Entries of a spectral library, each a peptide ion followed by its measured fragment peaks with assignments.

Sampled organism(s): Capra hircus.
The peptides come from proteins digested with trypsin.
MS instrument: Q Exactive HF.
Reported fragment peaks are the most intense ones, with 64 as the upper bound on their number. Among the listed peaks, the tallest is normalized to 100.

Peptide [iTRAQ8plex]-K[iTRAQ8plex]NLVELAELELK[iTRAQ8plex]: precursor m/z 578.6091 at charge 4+
596.874 -> 100 = b5++, 451.314 -> 76 = y1, 482.821 -> 51 = b3++, 653.416 -> 36 = b6++
532.353 -> 36 = b4++, 426.278 -> 35 = b2++, 102.055 -> 35 = E immonium, 564.399 -> 29 = y2
689.435 -> 28, 219.193 -> 28, 201.182 -> 25, 688.941 -> 24 = b7++
203.184 -> 22, 221.195 -> 22, 227.425 -> 20, 215.139 -> 18
753.458 -> 17 = b8++, 305.209 -> 17 = tag ion, 468.823 -> 16, 110.071 -> 16
147.109 -> 15, 145.101 -> 14, 205.190 -> 13, 693.447 -> 11 = y3
640.420 -> 10, 582.880 -> 10, 243.136 -> 9, 518.358 -> 9
149.117 -> 9, 223.201 -> 8, 197.129 -> 8, 482.323 -> 8
141.104 -> 8, 639.425 -> 8, 141.092 -> 7, 675.434 -> 7 = y3-H2O
153.107 -> 7, 418.299 -> 7, 596.374 -> 7, 450.310 -> 7
136.076 -> 7, 229.118 -> 6 = internal VE, 562.349 -> 6, 561.351 -> 6
284.521 -> 6, 185.166 -> 5, 159.104 -> 5, 139.086 -> 5
201.087 -> 5 = internal AE, 888.544 -> 5, 163.112 -> 5, 369.255 -> 5 = b1++
228.498 -> 5, 518.851 -> 5, 574.377 -> 4, 1192.732 -> 4 = b5
1796.874 -> 4, 1147.660 -> 4, 143.108 -> 4, 135.099 -> 4
163.977 -> 4
Reliability: 99%

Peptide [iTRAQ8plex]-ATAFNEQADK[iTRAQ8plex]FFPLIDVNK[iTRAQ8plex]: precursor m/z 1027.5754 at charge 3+
376.245 -> 100 = b1, 203.184 -> 89, 201.183 -> 72, 147.110 -> 61
548.331 -> 57 = b3, 221.195 -> 57, 205.190 -> 51, 451.312 -> 48 = y1
305.208 -> 46 = tag ion, 219.193 -> 45, 1102.668 -> 43 = y7, 141.092 -> 41
1252.627 -> 37 = b9, 664.428 -> 37 = y3, 477.295 -> 34 = b2, 565.356 -> 33 = y2
223.201 -> 30, 145.100 -> 30, 149.117 -> 26, 227.409 -> 26
439.255 -> 26 = internal PLID, 695.403 -> 25 = b4, 139.087 -> 25, 938.486 -> 23 = b6
779.450 -> 23 = y4, 809.443 -> 23 = b5, 916.482 -> 21 = b11++, 211.144 -> 20 = internal PL
227.440 -> 19, 159.104 -> 19, 183.150 -> 19 = internal PL-CO, 842.956 -> 18 = b10++
157.097 -> 18, 667.405 -> 18 = a4, 459.284 -> 17 = b2-H2O, 1066.546 -> 17 = b7
902.495 -> 16 = y18+++, 163.112 -> 16, 990.026 -> 15 = b12++, 892.527 -> 15 = y5
1253.606 -> 13, 304.224 -> 13, 798.484 -> 13, 388.284 -> 12
1137.572 -> 12 = b8, 1005.624 -> 12 = y6, 530.320 -> 12 = b3-H2O, 143.108 -> 11
330.150 -> 10, 781.443 -> 10 = a5, 1235.589 -> 9 = b9-NH3, 188.111 -> 9
202.183 -> 9, 1249.718 -> 8 = y8, 186.104 -> 8, 1251.621 -> 8
328.142 -> 8, 1380.701 -> 8, 1250.740 -> 8, 520.342 -> 8 = a3
1038.541 -> 8 = b13++, 183.113 -> 7, 699.464 -> 7, 939.510 -> 7
Reliability: 99%